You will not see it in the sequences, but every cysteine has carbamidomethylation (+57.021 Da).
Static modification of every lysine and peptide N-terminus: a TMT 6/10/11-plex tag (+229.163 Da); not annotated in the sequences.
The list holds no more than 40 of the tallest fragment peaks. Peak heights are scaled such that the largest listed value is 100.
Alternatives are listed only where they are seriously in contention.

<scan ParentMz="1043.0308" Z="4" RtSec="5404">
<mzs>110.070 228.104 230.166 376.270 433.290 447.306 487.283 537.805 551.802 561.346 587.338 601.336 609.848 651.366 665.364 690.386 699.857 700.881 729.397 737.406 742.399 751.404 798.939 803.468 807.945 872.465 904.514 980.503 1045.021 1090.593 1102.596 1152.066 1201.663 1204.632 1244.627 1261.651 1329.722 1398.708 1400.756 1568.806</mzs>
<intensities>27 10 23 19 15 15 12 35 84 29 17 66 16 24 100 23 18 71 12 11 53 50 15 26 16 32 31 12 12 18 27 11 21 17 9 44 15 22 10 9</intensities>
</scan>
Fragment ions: y1 376.270, y2 447.306, y3 561.346, y4 690.386, y5 803.468, y6 904.514, y7 1090.593, y8 1204.632, y9 1261.651, y10 1398.708, y10^2 699.857, y12 1568.806, b4^2 487.283, b5 1102.596, b5^2 551.802, b6 1201.663, b6^2 601.336, b7 1329.722, b7^2 665.364, b8 1400.756, b8^2 700.881, b9^2 751.404, b10^2 807.945, b11^2 872.465, b13^2 980.503, b14^2 1045.021, b16^2 1152.066, y9-17 1244.627, b9-18^2 742.399, b10-18^2 798.939, imm H 110.070, intact tag 230.166
Assignment: KEEQEVQATLESEEVDLNAGLHGNWTLENAK (confidence 99%)
Modified residues: only the fixed ones; Chemical formula: C172[13C]12H293N44[15N]3O62; Precursor mass error: -14.2 ppm; Matched intensity: 87%; Bond coverage: 22 of 30; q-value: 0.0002; Taxon: Mus musculus

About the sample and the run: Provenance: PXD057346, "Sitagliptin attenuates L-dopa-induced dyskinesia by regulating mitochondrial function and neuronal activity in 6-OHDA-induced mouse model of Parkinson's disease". Organism(s): Mus musculus. The study tests whether sitagliptin, an antidiabetic drug, reduces L-dopa-induced dyskinesia in a mouse model of Parkinson's disease made by unilateral 6-OHDA lesion. Lesioned mice received L-dopa with vehicle or with sitagliptin for 11 days, and striatal proteomes were compared by TMT 11-plex labelling with high-pH fractionation. Recorded for this sample: run type: fraction series; material: striatum; mixed conditions: vehicle + L-dopa and sitagliptin + L-dopa; fraction: fraction 11. Proteins were cut into peptides with trypsin. Mass spectrometer Orbitrap Exploris 240, fragmentation HCD.